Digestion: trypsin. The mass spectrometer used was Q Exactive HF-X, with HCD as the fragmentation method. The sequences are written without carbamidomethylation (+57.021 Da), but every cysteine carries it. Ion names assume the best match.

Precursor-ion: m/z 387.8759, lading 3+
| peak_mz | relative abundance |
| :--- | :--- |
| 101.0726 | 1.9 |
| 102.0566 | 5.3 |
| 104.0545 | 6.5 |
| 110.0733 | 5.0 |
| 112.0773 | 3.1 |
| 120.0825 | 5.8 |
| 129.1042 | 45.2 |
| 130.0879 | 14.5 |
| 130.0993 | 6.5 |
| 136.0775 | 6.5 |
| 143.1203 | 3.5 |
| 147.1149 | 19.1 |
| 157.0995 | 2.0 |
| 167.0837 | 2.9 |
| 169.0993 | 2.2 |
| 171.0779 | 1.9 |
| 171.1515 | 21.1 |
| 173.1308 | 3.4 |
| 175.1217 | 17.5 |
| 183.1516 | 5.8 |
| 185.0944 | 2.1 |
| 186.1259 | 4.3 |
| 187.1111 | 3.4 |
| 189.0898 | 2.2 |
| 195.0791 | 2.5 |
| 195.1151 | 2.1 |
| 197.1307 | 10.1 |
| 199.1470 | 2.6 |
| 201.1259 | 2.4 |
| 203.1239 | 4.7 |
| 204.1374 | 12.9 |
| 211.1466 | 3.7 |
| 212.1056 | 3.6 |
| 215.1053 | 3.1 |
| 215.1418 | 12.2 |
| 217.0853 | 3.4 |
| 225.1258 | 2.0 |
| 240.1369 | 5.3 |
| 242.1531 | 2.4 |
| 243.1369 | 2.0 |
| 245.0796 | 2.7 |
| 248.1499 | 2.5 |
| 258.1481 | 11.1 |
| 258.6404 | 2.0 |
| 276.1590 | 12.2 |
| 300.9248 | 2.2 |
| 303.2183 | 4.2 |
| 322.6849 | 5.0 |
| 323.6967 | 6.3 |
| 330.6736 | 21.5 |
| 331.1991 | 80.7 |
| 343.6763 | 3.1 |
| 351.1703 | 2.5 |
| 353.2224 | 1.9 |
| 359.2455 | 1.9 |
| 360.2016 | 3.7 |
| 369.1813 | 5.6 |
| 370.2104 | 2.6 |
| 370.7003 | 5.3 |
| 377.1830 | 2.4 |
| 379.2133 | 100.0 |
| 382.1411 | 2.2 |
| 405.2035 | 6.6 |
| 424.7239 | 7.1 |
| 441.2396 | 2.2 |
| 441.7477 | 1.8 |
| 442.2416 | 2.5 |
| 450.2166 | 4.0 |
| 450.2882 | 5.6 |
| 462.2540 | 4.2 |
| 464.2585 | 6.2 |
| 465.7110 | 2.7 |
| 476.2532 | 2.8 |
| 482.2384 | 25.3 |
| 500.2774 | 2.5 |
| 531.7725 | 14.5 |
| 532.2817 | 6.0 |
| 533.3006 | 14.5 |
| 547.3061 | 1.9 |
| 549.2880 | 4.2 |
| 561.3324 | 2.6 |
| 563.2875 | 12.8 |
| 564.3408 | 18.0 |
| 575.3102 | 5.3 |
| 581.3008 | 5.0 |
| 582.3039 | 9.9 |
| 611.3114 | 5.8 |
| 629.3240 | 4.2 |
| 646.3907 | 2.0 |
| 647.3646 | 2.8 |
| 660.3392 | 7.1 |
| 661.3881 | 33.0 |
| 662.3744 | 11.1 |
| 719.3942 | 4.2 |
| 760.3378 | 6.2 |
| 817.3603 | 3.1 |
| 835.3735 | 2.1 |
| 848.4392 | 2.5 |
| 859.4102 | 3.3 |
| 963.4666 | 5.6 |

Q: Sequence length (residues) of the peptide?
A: 10 residues in total.

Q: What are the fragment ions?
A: 147.1149 (y(1)+ +K), 204.1374 (y(2)+ +G), 719.3942 (y(6)+), 360.2016 (y(6)++), 848.4392 (y(7)+ +E), 424.7239 (y(7)++), 963.4666 (y(8)+ +D), 482.2384 (y(8)++), 531.7725 (y(9)++ +V), 199.1470 (b(2)+ +VV), 129.1042 (y(1)-H2O+), 130.0879 (y(1)-NH3+), 186.1259 (y(2)-H2O+), 187.1111 (y(2)-NH3+), 171.1515 (a(2)+), 102.0566 (immonium E), 104.0545 (immonium M)

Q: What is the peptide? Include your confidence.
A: {"VVDEMRVEGK": "near certain"}

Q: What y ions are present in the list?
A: y1, y2, y6, y7, y8 and y9.

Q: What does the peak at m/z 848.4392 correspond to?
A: That peak, m/z 848.4392, is y(7)+: the last 7 residues (EMRVEGK), charge 1+.

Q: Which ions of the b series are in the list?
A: b2.

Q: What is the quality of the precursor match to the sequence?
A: The theoretical m/z is 387.8693, which gives an error of +17.1 ppm.